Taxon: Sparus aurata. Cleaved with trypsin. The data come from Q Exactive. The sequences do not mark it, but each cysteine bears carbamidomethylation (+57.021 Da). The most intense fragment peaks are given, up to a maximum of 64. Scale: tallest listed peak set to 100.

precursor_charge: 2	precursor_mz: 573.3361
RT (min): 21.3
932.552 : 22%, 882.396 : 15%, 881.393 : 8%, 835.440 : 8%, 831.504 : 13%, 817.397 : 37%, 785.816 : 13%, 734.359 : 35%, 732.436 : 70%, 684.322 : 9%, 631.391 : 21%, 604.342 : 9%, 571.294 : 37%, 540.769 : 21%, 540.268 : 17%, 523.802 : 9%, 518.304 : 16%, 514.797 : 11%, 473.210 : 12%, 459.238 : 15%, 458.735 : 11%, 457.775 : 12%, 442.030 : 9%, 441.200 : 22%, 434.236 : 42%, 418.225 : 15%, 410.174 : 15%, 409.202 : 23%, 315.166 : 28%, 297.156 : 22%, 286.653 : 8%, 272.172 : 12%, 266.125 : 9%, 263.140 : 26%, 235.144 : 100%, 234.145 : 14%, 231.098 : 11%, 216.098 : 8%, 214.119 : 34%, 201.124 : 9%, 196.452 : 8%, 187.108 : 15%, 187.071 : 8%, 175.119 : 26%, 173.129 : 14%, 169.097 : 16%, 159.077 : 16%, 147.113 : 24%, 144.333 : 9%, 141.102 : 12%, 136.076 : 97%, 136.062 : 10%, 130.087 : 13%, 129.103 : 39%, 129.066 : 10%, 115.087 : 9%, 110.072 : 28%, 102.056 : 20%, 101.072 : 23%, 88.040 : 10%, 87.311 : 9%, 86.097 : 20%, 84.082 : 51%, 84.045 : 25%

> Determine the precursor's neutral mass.
Subtract 1.00728 from the m/z and multiply the result by 2: 1144.658 Da.

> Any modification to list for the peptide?
Modifications to report: none.

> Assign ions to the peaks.
732.436	y6
84.082	imm. K-NH3
129.103	y1-H2O
214.119	b2
315.166	b3
147.113	y1
297.156	b3-H2O
932.552	y8
631.391	y5
86.097	imm. L/I
518.304	y4
130.087	y1-NH3
831.504	y7
457.775	y8-H2O^2
514.797	y9-H2O^2
523.802	y9^2

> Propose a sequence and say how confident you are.
VNTVTITNRK (99%)
Apparently also in the isolation window: YVM(ox)YHGTTR/2 at m/z 572.26, with y1 175.119, b2 263.140, b3 410.174, y4 434.236, y5 571.294, y6 734.359, y7 881.393